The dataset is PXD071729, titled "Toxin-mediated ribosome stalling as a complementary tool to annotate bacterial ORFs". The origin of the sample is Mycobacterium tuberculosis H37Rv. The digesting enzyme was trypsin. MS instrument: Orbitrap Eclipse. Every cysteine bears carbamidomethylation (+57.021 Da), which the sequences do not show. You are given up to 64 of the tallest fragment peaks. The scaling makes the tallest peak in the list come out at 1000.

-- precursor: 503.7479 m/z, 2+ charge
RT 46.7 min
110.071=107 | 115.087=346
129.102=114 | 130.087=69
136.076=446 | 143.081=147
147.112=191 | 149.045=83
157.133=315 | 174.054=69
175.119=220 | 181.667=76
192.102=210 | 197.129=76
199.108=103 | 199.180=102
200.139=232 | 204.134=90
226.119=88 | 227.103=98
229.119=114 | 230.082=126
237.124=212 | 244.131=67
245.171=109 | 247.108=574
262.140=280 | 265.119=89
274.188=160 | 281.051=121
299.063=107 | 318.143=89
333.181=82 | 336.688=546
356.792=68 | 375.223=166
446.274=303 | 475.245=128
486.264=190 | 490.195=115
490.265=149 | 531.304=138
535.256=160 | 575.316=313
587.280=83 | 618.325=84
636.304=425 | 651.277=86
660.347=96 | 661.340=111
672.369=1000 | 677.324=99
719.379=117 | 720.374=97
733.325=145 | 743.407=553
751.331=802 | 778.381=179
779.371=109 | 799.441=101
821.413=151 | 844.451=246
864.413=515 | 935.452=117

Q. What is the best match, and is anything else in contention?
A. AALDTCLDK (0.99)

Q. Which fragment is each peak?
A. 115.087 [a2], 129.102 [y1-H2O], 130.087 [y1-NH3], 143.081 [b2], 147.112 [y1], 244.131 [y2-H2O], 262.140 [y2], 375.223 [y3], 490.195 [LDTC internal], 535.256 [y4], 636.304 [y5], 733.325 [y6-H2O], 751.331 [y6], 864.413 [y7], 935.452 [y8]
Likely also present: YTAPEISAR [z=2] - 175.119 [y1], 265.119 [b2], 446.274 [y4], 575.316 [y5], 672.369 [y6], 743.407 [y7], 844.451 [y8]